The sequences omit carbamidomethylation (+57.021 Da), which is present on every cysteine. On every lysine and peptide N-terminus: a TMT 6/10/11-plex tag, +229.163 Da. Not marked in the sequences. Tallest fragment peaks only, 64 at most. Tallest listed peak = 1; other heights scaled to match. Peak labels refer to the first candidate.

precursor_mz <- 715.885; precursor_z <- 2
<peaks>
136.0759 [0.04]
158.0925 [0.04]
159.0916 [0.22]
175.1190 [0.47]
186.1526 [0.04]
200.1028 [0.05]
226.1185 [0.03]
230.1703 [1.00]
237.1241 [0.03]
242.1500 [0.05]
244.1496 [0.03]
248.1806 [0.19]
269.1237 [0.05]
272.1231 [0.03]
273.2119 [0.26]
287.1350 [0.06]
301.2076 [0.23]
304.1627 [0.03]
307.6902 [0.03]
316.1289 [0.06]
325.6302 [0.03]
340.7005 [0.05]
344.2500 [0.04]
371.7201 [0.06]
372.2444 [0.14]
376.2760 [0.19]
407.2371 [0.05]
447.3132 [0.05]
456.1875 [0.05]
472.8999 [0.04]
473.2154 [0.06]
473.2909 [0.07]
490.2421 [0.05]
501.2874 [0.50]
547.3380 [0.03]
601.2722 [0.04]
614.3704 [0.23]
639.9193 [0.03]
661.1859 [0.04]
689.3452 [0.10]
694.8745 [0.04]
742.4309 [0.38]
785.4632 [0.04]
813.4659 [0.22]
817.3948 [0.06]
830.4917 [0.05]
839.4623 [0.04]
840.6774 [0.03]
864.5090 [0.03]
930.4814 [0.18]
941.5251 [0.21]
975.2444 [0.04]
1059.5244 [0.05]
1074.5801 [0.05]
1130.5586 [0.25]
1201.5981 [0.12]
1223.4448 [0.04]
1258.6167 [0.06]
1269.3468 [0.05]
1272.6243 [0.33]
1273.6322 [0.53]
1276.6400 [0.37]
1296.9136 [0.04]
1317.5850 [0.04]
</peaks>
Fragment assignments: 175.12: y1 +R; 304.16: y2 +E; 490.24: y3 +W; 817.39: y6 +QAQ; 930.48: y7 +L; 1059.52: y8 +E; 1130.56: y9 +A; 301.21: b1 +A; 372.24: b2 +A; 501.29: b3 +E; 614.37: b4 +L; 742.43: b5 +Q; 813.47: b6 +A; 941.53: b7 +Q; 158.09: y1-NH3; 287.14: y2-NH3; 473.22: y3-NH3; 601.27: y4-NH3; 273.21: a1; 344.25: a2; 473.29: a3; 200.10: int. QA; 242.15: int. LQ; 316.13: int. WE; 159.09: immonium W; 230.17: intact tag
Plausible peptides:
* AAELQAQWER (confident)
Modified residues: only the fixed ones | Source protein: Spectrin beta chain, non-erythrocytic 2 (SPTBN2, O15020) | Residues: 722-731 | Precursor neutral mass: 1429.755 Da

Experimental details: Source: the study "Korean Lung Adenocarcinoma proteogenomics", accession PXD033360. Biological source: Homo sapiens. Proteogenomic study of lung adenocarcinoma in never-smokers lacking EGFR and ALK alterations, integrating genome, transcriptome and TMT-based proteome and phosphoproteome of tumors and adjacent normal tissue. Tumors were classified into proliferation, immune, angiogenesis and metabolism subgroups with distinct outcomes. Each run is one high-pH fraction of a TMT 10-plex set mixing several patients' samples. The sample: material: lung tissue; clinical group: never-smoker lung adenocarcinoma without EGFR or ALK alteration; extract: tryptic peptides, high-pH reversed-phase fraction, global proteome; fraction: 6. Proteolysis was carried out with trypsin. Instrument: Q Exactive, HCD.